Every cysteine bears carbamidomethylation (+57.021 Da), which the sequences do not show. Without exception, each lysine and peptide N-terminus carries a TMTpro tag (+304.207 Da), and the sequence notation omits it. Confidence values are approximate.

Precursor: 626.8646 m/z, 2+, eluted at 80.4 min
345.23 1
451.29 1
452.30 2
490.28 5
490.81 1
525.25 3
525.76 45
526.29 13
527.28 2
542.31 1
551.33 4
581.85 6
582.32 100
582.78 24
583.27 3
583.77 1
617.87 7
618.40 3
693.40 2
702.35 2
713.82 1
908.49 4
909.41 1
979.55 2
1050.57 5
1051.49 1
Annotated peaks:
| m/z | ion |
|---|---|
| 345.23 | y4 |
| 702.35 | y8 |
| 452.30 | b1 +F |
| 551.33 | b2 +V |
| 693.40 | b4 +AA |
| 908.49 | b6 +SQ |
| 979.55 | b7 +A |
| 1050.57 | b8 +A |
| 542.31 | y6-H2O |
| 617.87 | precursor-H2O^2 |
| 909.41 | b6 13C |
| 1051.49 | b8 13C |
Match: FVAASQAALA
Reliability: 90%
Next best: nothing close
Modified residues: only the fixed ones; Molecular formula: C51[13C]7H94N12[15N]2O16; Calculated mass: 1251.7148 Da; Precursor mass error: -0.1 ppm; Bonds covered: 6 of 9; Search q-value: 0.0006; Order taken from the database: S5-Q6, L9-A10

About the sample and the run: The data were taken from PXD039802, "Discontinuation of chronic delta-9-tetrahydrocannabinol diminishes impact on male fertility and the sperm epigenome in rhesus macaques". The material is from Macaca mulatta. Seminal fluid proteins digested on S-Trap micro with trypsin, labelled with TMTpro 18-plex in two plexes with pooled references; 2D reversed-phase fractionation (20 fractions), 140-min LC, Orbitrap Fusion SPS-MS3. The sample: run type: fraction series; material: seminal fluid; mixed conditions: pre-THC, moderate THC, heavy THC and post-discontinuation samples plus pooled reference. Digested with trypsin. Spectra were acquired on Orbitrap Fusion. Fragment masses are of low resolution, good to about 0.5 m/z.